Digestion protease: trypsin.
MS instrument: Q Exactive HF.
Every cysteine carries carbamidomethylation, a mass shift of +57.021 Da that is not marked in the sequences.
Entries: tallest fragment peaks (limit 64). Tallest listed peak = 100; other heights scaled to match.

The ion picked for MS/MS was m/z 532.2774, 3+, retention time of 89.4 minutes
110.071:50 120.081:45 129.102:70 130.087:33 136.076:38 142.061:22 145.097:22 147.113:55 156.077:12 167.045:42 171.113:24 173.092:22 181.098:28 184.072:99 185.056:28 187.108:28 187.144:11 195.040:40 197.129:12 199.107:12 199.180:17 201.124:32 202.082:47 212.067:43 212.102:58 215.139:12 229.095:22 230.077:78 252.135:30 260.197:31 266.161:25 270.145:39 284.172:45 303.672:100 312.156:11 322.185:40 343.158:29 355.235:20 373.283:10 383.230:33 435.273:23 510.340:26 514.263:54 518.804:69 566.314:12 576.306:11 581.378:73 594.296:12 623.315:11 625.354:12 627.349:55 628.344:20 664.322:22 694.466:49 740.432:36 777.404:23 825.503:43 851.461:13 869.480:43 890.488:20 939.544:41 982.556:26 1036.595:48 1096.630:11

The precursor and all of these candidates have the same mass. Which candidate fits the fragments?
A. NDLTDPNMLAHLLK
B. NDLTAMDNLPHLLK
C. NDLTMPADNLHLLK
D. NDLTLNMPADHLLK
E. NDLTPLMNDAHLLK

Option A, NDLTDPNMLAHLLK. Count the b and y ions that match: 13 for A, 8 for B, 8 for C, 8 for D and 9 for E.

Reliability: very high
Explained peaks:
- 147.11: y1
- 260.20: y2
- 373.28: y3
- 187.14: y3 2+
- 510.34: y4
- 581.38: y5
- 694.47: y6
- 825.50: y7
- 939.54: y8
- 1036.60: y9
- 518.80: y9 2+
- 230.08: b2
- 343.16: b3
- 129.10: y1-H2O
- 130.09: y1-NH3
- 212.07: b2-H2O
- 202.08: a2
- 322.19: LAH internal
- 435.27: LAHL internal
- 664.32: PNMLAH internal
- 110.07: immonium H